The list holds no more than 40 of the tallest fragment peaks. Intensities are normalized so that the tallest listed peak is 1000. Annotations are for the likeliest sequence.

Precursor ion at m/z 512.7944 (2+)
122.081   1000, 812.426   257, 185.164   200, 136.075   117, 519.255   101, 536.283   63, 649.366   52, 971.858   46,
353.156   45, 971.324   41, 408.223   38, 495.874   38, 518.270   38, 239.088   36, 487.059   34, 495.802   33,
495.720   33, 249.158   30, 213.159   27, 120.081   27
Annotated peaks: imm F (120.081); imm Y (136.075); a2+ (185.164); b2+ (213.159); y3+ (408.223); y4-H2O+ (518.270); y4-NH3+ (519.255); y4+ (536.283); y5+ (649.366); y6+ (812.426)
Potential peptides:
* LVYLQNFK (secure)
PTMs: none
Calculated mass: 1023.5753 Da
Mass error: -1.0 ppm
Intensity explained: 41%
Bonds covered: 4 of 7
Observed mass: 1023.574 Da
Residues the ladder does not order: L1-V2, N6-K8

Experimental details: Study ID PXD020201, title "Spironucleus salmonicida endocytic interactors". Species: Spironucleus salmonicida. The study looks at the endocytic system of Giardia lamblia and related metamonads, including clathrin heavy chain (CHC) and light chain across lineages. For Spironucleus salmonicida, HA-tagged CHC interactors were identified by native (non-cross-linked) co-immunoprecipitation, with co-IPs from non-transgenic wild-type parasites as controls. Sample details: extract: native anti-HA co-immunoprecipitation eluate. Digestion of the proteins employed trypsin. Source instrument: Orbitrap Fusion Lumos.